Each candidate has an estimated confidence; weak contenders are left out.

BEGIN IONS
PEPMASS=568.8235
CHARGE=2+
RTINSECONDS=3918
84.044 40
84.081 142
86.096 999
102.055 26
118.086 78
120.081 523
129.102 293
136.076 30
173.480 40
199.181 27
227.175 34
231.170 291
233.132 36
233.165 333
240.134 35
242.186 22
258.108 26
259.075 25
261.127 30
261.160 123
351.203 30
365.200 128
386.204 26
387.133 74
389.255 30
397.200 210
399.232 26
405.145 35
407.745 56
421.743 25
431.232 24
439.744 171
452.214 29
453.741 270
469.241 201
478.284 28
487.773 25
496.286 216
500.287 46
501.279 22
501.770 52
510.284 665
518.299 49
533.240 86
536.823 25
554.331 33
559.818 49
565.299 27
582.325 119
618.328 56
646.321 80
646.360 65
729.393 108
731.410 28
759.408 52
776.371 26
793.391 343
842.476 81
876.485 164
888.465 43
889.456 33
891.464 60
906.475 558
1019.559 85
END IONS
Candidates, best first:
1) FLKEQM[+15.9949]ILV [99%]
Modified residues: oxidation on M6
Chemical formula: C53H89N11O14S
Cleavages seen: 7 of 8
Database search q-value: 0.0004
Source protein: Conserved oligomeric Golgi complex subunit 7 (COG7, P83436)
Neutral mass: 1135.632 Da
Residues whose order the peaks leave open: F1-L2
Peaks accounted for:
imm. E-H2O 84.044
imm. K-NH3 84.081
imm. L/I 86.096
imm. E 102.055
y1 118.086
imm. F 120.081
IL-CO internal 199.181
IL internal 227.175
y2 231.170
M[+15.9949]I-CO internal 233.132
a2 233.165
LK internal 242.186
EQ internal 258.108
M[+15.9949]I internal 261.127
b2 261.160
KEQ internal 386.204
EQM[+15.9949]-H2O internal 387.133
b3 389.255
b6(2+) 397.200
EQM[+15.9949] internal 405.145
b7(2+) 453.741
b4-H2O 500.287
b8-NH3(2+) 501.770
b8(2+) 510.284
b4 518.299
KEQM[+15.9949] internal 533.240
p-CH4SO(2+) 536.823
p-H2O(2+) 559.818
b5 646.360
b6-CH4SO 729.393
b6-NH3 776.371
b6 793.391
b7-CH4SO 842.476
y7 876.485
b7-H2O 888.465
b7-NH3 889.456
b7 906.475
b8 1019.559

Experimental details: Sample species: Homo sapiens. Sample conditions: run type: fraction series; strain: SK-N-MC expressing HLA-A*02:01; material: cells; health: Ewing sarcoma; treatment: interferon gamma; dose: 100 IU/mL; time: 24 h; extract: HLA class I peptides (bb7.2 immunoprecipitation); fraction: 8. A protease was not used on the sample before the peptides were measured. Instrument = Orbitrap Fusion; fragmentation = HCD.